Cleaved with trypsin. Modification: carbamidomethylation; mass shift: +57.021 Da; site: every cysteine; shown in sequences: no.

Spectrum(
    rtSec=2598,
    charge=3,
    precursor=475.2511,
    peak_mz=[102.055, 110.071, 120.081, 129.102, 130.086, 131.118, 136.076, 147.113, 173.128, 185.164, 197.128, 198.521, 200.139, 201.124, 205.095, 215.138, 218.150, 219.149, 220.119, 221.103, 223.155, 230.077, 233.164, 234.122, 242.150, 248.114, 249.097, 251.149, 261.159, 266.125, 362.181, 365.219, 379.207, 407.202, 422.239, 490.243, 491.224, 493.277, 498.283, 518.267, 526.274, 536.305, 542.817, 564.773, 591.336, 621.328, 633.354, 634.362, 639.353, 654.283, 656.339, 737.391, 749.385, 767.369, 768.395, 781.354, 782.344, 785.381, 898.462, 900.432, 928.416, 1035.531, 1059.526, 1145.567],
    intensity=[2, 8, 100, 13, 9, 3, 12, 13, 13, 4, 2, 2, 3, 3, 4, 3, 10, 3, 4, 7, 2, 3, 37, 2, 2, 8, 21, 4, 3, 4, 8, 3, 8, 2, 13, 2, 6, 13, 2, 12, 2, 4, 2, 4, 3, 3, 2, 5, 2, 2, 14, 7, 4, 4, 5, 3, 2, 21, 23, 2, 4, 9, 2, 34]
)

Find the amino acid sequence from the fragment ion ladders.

The precursor, m/z 475.2511 with charge state 3+, has neutral mass 1422.731 Da.

Reading from the C-terminal end, the y series starts at water plus a proton (19.018):
y1 147.113: +128.095 = K
y2 218.150: +71.037 = A
y3 365.219: +147.069 = F
y4 422.239: +57.020 = G
y5 493.277: +71.038 = A
y6 656.339: +163.062 = Y
y7 785.381: +129.042 = E
y8 898.462: +113.081 = L/I
y9 1035.531: +137.069 = H
From: last y ion; to: whole peptide (MH+); difference: 388.21 = unidentified residues

Reading the b ions from the N-terminus, with a proton (1.007) as the start:
b2 261.159: +260.152 = a gap consistent with F + L/I
b4 526.274: +265.115 = a gap consistent with H + Q
b5 639.353: +113.079 = L/I
b6 768.395: +129.042 = E
b? 1059.526: +291.131 = a gap consistent with Q + Y
End of the b ladder to MH+ - H2O: 346.20 = unidentified residues

b 261.159 plus y 1035.531 differs from the neutral mass plus two protons by 128.06 = Q

Sequence with mass gaps: [gap 260.152]QHLEYAGFAK. Leu and Ile weigh the same, so both are written L.

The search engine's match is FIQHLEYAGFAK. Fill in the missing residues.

260.152: FI, 260.152 by calculation
Peptide mass: 1422.730 Da (calculated).

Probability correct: 99%
Peak assignments: {"y1": 147.113, "y2": 218.150, "y3": 365.219, "y4": 422.239, "y5": 493.277, "y6": 656.339, "y7": 785.381, "y8": 898.462, "y9": 1035.531, "y9²⁺": 518.267, "b2": 261.159, "b4": 526.274, "b5": 639.353, "b6": 768.395, "b9": 1059.526, "y1-H2O": 129.102, "y1-NH3": 130.086, "y2-H2O": 200.139, "y2-NH3": 201.124, "y7-H2O": 767.369, "y10-H2O": 1145.567, "a2": 233.164, "a4": 498.283, "internal-GF": 205.095, "internal-HL-CO": 223.155, "internal-IQ": 242.150, "internal-HL": 251.149, "internal-QH": 266.125, "internal-IQH": 379.207, "imm. E": 102.055, "imm. H": 110.071, "imm. F": 120.081, "imm. Y": 136.076}